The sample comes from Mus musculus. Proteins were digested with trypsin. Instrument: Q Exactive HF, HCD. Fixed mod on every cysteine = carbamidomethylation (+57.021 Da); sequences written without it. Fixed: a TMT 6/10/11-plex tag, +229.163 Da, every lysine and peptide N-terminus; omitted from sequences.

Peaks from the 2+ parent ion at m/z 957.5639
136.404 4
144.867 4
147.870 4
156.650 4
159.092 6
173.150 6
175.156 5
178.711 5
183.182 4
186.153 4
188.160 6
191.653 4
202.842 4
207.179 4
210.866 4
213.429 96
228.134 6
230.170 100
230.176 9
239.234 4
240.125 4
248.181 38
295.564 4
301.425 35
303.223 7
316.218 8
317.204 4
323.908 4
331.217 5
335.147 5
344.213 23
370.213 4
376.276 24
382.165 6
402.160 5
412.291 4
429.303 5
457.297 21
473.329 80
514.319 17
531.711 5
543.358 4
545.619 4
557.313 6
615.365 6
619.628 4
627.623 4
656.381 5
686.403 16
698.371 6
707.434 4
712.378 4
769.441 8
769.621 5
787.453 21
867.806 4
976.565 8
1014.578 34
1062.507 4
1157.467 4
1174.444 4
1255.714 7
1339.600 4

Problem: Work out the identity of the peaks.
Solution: 159.09 imm(W), 230.17 whole tag, 316.22 a1, 344.21 b1, 376.28 y1, 429.30 a2, 457.30 b2, 473.33 y2, 514.32 b3, 615.37 b4, 686.40 b5, 769.44 b6-H2O, 787.45 b6, 1014.58 b8, 1255.71 b10

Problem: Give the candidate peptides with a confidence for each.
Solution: {"NLGTATLNIQWPK": 0.99}

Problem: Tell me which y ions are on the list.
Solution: y1 and y2.

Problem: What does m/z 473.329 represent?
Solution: The peak at m/z 473.329 is assigned to y2, which represents the last 2 residues (PK), charge 1+.

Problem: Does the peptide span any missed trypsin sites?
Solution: Missed sites: 0.

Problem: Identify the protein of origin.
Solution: Integrin alpha-6 (Itga6, Q61739), residues 845 to 857; number of other genes with the same peptide: 1.